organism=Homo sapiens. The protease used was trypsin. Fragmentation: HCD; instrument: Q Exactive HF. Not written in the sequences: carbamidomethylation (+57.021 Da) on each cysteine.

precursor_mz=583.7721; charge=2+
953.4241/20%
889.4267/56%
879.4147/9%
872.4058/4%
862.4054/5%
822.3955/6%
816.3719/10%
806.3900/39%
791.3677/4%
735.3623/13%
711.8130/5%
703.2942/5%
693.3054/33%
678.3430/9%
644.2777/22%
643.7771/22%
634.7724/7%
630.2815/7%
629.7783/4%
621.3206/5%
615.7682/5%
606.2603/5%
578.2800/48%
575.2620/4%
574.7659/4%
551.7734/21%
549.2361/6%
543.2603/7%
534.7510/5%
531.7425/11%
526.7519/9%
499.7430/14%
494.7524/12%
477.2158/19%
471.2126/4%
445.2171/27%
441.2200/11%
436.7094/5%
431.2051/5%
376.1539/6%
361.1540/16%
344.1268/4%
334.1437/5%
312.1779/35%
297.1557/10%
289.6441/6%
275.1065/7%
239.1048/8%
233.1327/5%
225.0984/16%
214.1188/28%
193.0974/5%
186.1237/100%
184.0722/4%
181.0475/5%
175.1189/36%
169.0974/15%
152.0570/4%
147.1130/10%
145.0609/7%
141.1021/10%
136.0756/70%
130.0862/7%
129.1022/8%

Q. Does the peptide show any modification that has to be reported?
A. Yes. Modification entry: oxidation on M3.

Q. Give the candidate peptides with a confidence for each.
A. NVM[Oxidation]IDHEHR
Confidence: firm

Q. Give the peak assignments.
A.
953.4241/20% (y7)
889.4267/56% (y7-CH4SO)
879.4147/9% (?)
872.4058/4% (?)
862.4054/5% (?)
822.3955/6% (?)
816.3719/10% (?)
806.3900/39% (y6)
791.3677/4% (b7-CH4SO)
735.3623/13% (?)
711.8130/5% (?)
703.2942/5% (?)
693.3054/33% (y5)
678.3430/9% (?)
644.2777/22% (?)
643.7771/22% (?)
634.7724/7% (?)
630.2815/7% (?)
629.7783/4% (?)
621.3206/5% (?)
615.7682/5% (?)
606.2603/5% (?)
578.2800/48% (y4)
575.2620/4% (p-NH3²⁺)
574.7659/4% (p-H2O²⁺)
551.7734/21% (p-CH4SO²⁺)
549.2361/6% (?)
543.2603/7% (?)
534.7510/5% (?)
531.7425/11% (?)
526.7519/9% (y8²⁺)
499.7430/14% (?)
494.7524/12% (y8-CH4SO²⁺)
477.2158/19% (y7²⁺)
471.2126/4% (?)
445.2171/27% (y7-CH4SO²⁺)
441.2200/11% (y3)
436.7094/5% (?)
431.2051/5% (?)
376.1539/6% (M[Oxidation]ID internal)
361.1540/16% (b3)
344.1268/4% (b3-NH3)
334.1437/5% (?)
312.1779/35% (y2)
297.1557/10% (b3-CH4SO)
289.6441/6% (y4²⁺)
275.1065/7% (?)
239.1048/8% (?)
233.1327/5% (?)
225.0984/16% (?)
214.1188/28% (b2)
193.0974/5% (?)
186.1237/100% (a2)
184.0722/4% (?)
181.0475/5% (?)
175.1189/36% (y1)
169.0974/15% (?)
152.0570/4% (?)
147.1130/10% (?)
145.0609/7% (?)
141.1021/10% (?)
136.0756/70% (?)
130.0862/7% (?)
129.1022/8% (?)

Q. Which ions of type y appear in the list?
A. y1, y2, y3, y4, y5, y6, y7 and y8.

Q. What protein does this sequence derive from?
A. Casein kinase II subunit alpha (CSNK2A1, P68400), residues 161 to 169 (not unique: other genes encoding it, 1).

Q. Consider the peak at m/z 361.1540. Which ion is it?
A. The signal at m/z 361.1540 corresponds to b3, namely the first 3 residues (NVM), charge 1+.

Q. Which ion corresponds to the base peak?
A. Peak m/z 186.1237 -> a2: the first 2 residues (NV), charge 1+, minus CO.